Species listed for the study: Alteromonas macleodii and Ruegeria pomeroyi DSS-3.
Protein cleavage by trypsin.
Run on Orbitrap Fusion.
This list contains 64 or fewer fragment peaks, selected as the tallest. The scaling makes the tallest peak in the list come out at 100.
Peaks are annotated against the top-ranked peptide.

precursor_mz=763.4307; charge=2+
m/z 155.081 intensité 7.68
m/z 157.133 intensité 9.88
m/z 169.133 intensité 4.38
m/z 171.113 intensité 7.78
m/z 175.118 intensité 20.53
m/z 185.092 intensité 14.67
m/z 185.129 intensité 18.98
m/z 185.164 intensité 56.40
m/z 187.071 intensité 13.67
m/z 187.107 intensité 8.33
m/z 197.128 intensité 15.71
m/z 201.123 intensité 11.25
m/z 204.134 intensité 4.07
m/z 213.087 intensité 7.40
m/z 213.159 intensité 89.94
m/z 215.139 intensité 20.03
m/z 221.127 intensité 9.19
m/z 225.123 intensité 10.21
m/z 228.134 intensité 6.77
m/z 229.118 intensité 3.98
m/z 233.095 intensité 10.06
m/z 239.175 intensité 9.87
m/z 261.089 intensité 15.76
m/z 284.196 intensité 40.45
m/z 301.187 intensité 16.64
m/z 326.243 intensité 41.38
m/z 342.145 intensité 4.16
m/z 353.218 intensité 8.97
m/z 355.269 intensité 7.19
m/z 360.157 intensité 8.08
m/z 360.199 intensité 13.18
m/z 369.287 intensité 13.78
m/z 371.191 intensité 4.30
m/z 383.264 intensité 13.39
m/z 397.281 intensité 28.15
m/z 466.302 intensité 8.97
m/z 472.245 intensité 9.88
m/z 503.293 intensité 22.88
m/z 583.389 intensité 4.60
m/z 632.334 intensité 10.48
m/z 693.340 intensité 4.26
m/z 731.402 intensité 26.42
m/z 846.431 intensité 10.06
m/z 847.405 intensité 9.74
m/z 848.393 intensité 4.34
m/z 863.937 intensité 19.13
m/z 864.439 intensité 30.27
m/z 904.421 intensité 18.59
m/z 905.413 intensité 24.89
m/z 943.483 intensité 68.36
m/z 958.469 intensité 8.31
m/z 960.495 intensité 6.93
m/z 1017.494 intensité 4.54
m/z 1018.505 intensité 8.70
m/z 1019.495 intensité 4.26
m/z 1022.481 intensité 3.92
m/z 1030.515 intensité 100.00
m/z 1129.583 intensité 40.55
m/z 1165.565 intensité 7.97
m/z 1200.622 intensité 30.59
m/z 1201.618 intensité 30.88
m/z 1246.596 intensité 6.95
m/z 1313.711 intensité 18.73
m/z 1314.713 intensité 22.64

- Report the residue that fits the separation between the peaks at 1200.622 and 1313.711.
  The gap comes to 113.089. The residue that fits is leucine or isoleucine (L/I), residue mass 113.084.

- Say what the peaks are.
  1030.515 is y10 | 213.159 is b2 | 943.483 is y9 | 185.164 is a2 | 326.243 is b3 | 1129.583 is y11 | 284.196 is int. VLA | 1201.618 is y12 isotope | 1200.622 is y12 | 397.281 is b4 | 731.402 is y7 | 503.293 is y5 | 1314.713 is y13 isotope | 175.118 is y1 | 185.129 is int. LA | 1313.711 is y13 | 185.092 is int. SP | 369.287 is a4 | 187.071 is int. EG | 383.264 is int. VLAV | 201.123 is int. VE-CO | 632.334 is y6 | 846.431 is y8 | 472.245 is y9++ | 157.133 is int. LA-CO | 187.107 is int. VS | 171.113 is int. AV | 213.087 is int. PD | 371.191 is int. EGLA | 229.118 is int. VE

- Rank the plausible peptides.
  IVLAVSPDVEGLASR [confident]

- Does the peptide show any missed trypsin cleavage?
  Missed sites: 0.